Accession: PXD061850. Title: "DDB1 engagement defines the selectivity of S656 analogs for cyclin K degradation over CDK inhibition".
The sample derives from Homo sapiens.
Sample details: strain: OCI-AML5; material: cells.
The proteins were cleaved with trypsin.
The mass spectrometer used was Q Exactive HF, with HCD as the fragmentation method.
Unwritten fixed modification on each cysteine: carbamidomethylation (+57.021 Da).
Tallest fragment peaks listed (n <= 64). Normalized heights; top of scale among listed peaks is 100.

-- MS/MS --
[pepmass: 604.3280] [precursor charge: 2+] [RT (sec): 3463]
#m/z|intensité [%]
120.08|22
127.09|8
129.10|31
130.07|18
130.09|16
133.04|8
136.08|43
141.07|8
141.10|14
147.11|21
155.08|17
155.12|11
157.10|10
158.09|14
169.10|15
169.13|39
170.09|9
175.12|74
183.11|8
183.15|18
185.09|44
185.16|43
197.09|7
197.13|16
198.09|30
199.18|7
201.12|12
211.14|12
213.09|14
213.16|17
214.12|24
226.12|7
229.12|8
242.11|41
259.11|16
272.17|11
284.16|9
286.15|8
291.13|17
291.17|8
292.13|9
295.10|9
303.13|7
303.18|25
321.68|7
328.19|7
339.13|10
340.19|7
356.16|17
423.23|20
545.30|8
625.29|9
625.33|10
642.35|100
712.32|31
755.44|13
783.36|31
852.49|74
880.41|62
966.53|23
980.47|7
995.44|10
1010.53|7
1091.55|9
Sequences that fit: {"(+26)-TNNPLPLEQR": "75%", "something unlisted": "25%"}
Neutral mass: 1206.641 Da
Peak annotations: y1-NH3 (158.09); y1 (175.12); a2 (214.12); b2 (242.11); y2-NH3 (286.15); y2 (303.18); y5 2+ (321.68); b3-NH3 (339.13); internal PLE (340.19); b3 (356.16); y4 (545.30); y5-NH3 (625.33); y5 (642.35); y6 (755.44); y7 (852.49); y8 (966.53)